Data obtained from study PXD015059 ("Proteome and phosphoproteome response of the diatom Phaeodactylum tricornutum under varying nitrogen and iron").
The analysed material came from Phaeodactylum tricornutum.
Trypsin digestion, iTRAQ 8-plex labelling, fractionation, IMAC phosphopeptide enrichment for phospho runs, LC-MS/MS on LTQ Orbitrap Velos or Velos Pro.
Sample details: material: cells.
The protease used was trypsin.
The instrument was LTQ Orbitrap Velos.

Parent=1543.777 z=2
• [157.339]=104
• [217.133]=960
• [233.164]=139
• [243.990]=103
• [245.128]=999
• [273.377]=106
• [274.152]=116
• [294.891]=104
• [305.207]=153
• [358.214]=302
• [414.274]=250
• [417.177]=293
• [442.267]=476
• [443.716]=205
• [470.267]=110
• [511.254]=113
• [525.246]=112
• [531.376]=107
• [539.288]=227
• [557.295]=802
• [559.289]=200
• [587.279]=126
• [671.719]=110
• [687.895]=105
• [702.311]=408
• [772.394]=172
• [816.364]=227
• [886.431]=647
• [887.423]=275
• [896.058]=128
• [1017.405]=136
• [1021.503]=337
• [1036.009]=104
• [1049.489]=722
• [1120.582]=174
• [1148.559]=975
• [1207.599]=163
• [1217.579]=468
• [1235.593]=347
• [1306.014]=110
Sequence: (itraq8)-HDSQNYVSPGFDGLDNLITGLPFLY (probable, 90%)
Modified residues: an iTRAQ 8-plex tag on the N-terminus; Molecular formula: C135[13C]7H208N33[15N]O43; Calculated monoisotopic mass: 3085.5340 Da; Explained intensity: 71%; Cleavages seen: 8 of 24; Protein: LHCF-type fucoxanthin chlorophyll a-c protein (A0A172E6V2); Location: 109-133; Order not shown by the fragments: S3-Q4, P9-L21, P22-Y25
Ion assignments: 539.29 y(4), 442.27 b(1), 557.30 b(2), 772.39 b(4), 886.43 b(5), 1049.49 b(6), 1148.56 b(7), 1235.59 b(8), 1217.58 b(8)-H2O, 414.27 a(1), 1021.50 a(6), 1207.60 a(8), 217.13 internal PF-CO, 245.13 internal PF, 358.21 internal LPF, 417.18 internal PGFD, 587.28 internal PGFDGL